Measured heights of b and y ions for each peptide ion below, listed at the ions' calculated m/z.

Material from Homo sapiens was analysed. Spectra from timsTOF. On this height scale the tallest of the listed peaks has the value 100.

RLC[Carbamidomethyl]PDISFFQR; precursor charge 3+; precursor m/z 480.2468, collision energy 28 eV
430.223 / 98 [b3];
450.246 / 42 [y3];
597.314 / 42 [y4];
642.303 / 58 [b5];
684.346 / 24 [y5];
755.387 / 100 [b6];
797.430 / 30 [y6];
842.419 / 41 [b7];
912.457 / 28 [y7]

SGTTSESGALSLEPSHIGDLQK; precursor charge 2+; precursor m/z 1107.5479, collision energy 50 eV
347.156 / 46 [b4];
388.255 / 49 [y3];
560.304 / 47 [y5];
563.231 / 20 [b6];
650.263 / 52 [b7];
673.388 / 50 [y6];
707.284 / 39 [b8];
778.321 / 100 [b9];
810.447 / 35 [y7];
891.405 / 31 [b10];
978.437 / 35 [b11];
1091.521 / 47 [b12];
1123.574 / 24 [y10];
1220.564 / 33 [b13];
1236.658 / 23 [y11];
1323.690 / 7 [y12]

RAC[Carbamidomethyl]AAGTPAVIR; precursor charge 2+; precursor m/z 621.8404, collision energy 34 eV
688.320 / 53 [b7];
713.430 / 100 [y7];
785.372 / 38 [b8];
855.505 / 72 [y9];
856.409 / 65 [b9];
955.478 / 21 [b10];
1015.535 / 80 [y10]

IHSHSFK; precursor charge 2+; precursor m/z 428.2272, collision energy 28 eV
251.150 / 41 [b2];
294.181 / 45 [y2];
381.213 / 100 [y3];
475.241 / 41 [b4];
518.272 / 17 [y4];
562.273 / 57 [b5];
605.304 / 51 [y5];
709.342 / 47 [b6];
742.363 / 69 [y6]

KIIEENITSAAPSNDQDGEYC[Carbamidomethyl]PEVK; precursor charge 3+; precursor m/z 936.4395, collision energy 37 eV
355.270 / 32 [b3];
471.269 / 7 [b8++];
472.277 / 100 [y4];
550.303 / 69 [b10++];
585.822 / 34 [b11++];
612.764 / 45 [y10++];
632.307 / 33 [y5];
670.277 / 48 [y11++];
795.371 / 37 [y6];
819.341 / 91 [y14++];
840.483 / 29 [b7];
854.860 / 29 [y15++];
856.429 / 76 [b16++];
913.942 / 40 [b17++];
924.413 / 24 [y7];
941.530 / 18 [b8];
942.453 / 20 [b18++];
981.435 / 10 [y8];
1006.974 / 14 [b19++];
1028.562 / 31 [b9];
1040.960 / 55 [y19++];
1096.462 / 53 [y9];
1099.599 / 16 [b10];
1170.636 / 40 [b11];
1339.547 / 30 [y11]

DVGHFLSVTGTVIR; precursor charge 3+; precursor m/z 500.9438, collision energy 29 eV
545.341 / 94 [y5];
556.251 / 26 [b5];
646.388 / 96 [y6];
669.336 / 96 [b6];
756.367 / 100 [b7]

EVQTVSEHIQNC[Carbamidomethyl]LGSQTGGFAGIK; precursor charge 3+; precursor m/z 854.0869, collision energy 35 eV
388.255 / 10 [y4];
458.225 / 61 [b4];
512.259 / 86 [b9++];
535.324 / 73 [y5];
557.293 / 49 [b5];
568.309 / 64 [y12++];
644.325 / 19 [b6];
649.367 / 35 [y7];
705.346 / 57 [y14++];
750.414 / 48 [y8];
773.368 / 31 [b7];
798.378 / 70 [b14++];
878.473 / 48 [y9];
910.427 / 90 [b8];
958.968 / 86 [y18++];
965.505 / 81 [y10];
1002.484 / 47 [y19++];
1022.527 / 29 [y11];
1023.511 / 79 [b9];
1052.018 / 100 [y20++];
1102.542 / 58 [y21++]

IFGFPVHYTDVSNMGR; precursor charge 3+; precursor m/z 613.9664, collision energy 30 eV
261.160 / 100 [b2];
477.224 / 34 [y4];
590.264 / 73 [y10++];
688.325 / 57 [y12++];
778.351 / 35 [y7];
790.370 / 52 [y14++];
863.904 / 70 [y15++];
879.399 / 68 [y8];
1042.462 / 97 [y9];
1179.521 / 82 [y10]

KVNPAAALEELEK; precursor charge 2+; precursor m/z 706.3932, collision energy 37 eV
276.155 / 47 [y2];
342.214 / 55 [b3];
439.266 / 35 [b4];
518.282 / 66 [y4];
581.341 / 65 [b6];
647.325 / 19 [y5];
652.378 / 100 [b7];
760.409 / 26 [y6];
765.462 / 61 [b8];
894.504 / 42 [b9];
902.483 / 79 [y8];
973.520 / 93 [y9];
1023.547 / 23 [b10];
1070.573 / 34 [y10];
1184.616 / 35 [y11];
1265.674 / 35 [b12];
1283.684 / 8 [y12]

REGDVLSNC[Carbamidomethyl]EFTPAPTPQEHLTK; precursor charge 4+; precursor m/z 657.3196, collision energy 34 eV
458.199 / 70 [b4];
498.303 / 37 [y4];
525.783 / 86 [y9++];
557.268 / 100 [b5];
609.828 / 67 [y11++];
627.346 / 18 [y5];
660.351 / 49 [y12++];
670.352 / 66 [b6];
755.405 / 17 [y6];
757.384 / 85 [b7];
837.383 / 9 [b15++];
852.457 / 67 [y7];
871.427 / 84 [b8];
935.444 / 43 [y16++];
953.505 / 25 [y8];
1031.458 / 53 [b9];
1050.558 / 63 [y9];
1121.595 / 24 [y10];
1160.500 / 64 [b10];
1218.648 / 71 [y11]

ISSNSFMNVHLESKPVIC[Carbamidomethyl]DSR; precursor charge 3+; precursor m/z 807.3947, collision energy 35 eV
489.230 / 66 [b5];
531.274 / 46 [y9++];
537.209 / 50 [y4];
559.258 / 71 [b10++];
787.885 / 60 [b14++];
836.412 / 38 [b15++];
881.382 / 59 [b8];
892.943 / 62 [y15++];
974.509 / 38 [y8];
1009.993 / 65 [y17++];
1080.017 / 100 [b19++];
1110.530 / 38 [y19++];
1117.510 / 31 [b10];
1154.047 / 59 [y20++]

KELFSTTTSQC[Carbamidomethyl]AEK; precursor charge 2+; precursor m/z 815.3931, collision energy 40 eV
518.297 / 100 [b4];
605.329 / 86 [b5];
635.282 / 50 [y5];
722.314 / 64 [y6];
908.472 / 48 [b8];
924.409 / 77 [y8];
1112.489 / 54 [y10];
1372.641 / 34 [y12]

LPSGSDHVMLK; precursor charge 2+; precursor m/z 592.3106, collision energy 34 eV
260.197 / 33 [y2];
391.237 / 38 [y3];
490.306 / 28 [y4];
627.365 / 37 [y5];
742.392 / 40 [y6];
829.424 / 26 [y7];
886.445 / 21 [y8];
924.424 / 46 [b9];
973.477 / 100 [y9];
1037.508 / 25 [b10];
1070.530 / 28 [y10]